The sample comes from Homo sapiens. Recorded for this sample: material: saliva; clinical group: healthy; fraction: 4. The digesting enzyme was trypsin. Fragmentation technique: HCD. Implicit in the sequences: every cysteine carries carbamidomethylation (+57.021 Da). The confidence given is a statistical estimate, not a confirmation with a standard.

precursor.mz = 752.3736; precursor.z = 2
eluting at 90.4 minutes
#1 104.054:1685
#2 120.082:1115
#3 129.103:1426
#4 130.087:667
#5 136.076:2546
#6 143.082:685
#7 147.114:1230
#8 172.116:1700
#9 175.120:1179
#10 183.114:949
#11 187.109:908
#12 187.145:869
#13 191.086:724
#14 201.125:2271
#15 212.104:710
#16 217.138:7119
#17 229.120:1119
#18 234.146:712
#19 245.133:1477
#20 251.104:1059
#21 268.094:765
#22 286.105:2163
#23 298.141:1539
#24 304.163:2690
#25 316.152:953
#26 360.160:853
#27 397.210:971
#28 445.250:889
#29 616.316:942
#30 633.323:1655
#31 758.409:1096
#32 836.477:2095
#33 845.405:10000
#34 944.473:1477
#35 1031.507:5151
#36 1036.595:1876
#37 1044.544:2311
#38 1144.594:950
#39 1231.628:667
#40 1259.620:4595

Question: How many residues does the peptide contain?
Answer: 13 amino acid residues.

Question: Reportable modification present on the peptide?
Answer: Yes, the peptide bears deamidation on N3.

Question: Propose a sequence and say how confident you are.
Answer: MIN[+0.9840]LSVPDTIDER
Assignment confidence: 99%

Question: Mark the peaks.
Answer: y7 845.405, a2 217.138, y9 1031.507, y11 1259.620, y2 304.163, int(LS) 201.125, immonium M 104.054, y5 633.323, int(N[+0.9840]LS-H2O) 298.141, b2 245.133, y8 944.473, y1 175.120, int(IN[+0.9840]) 229.120, int(N[+0.9840]LS) 316.152, y10 1144.594, int(LS-H2O) 183.114, int(SV) 187.109, b3 360.160